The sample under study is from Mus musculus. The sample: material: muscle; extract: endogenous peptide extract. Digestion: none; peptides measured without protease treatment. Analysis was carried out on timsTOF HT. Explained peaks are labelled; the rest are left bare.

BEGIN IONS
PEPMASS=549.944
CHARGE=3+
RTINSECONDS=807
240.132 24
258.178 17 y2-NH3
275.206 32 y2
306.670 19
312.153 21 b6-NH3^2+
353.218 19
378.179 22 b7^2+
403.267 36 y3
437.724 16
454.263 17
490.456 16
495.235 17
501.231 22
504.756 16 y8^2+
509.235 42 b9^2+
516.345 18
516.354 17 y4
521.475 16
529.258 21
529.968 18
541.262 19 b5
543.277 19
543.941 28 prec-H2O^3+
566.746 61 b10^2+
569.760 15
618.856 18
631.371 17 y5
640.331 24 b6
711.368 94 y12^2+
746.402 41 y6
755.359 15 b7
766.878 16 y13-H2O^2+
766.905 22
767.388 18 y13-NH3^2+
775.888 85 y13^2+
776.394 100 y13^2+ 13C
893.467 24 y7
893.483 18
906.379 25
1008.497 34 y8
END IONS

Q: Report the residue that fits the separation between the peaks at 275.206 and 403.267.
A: The distance between the peaks is 128.061, which fits the residue mass of glutamine (Q), 128.059.

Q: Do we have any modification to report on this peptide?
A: No modifications to list.

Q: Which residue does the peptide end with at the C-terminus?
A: That is lysine (K).

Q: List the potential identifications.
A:
1. PEGEKVDFDDIQKK - 0.99

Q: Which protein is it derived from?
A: Troponin T, fast skeletal muscle (Tnnt3, Q9QZ47), residues 63 to 76.

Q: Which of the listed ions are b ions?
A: b5, b6, b7, b9 and b10.

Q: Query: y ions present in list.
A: y2, y3, y4, y5, y6, y7, y8, y12 and y13.

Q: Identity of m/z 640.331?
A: m/z 640.331 is assigned as b6, that is, the first 6 residues (PEGEKV), charge 1+.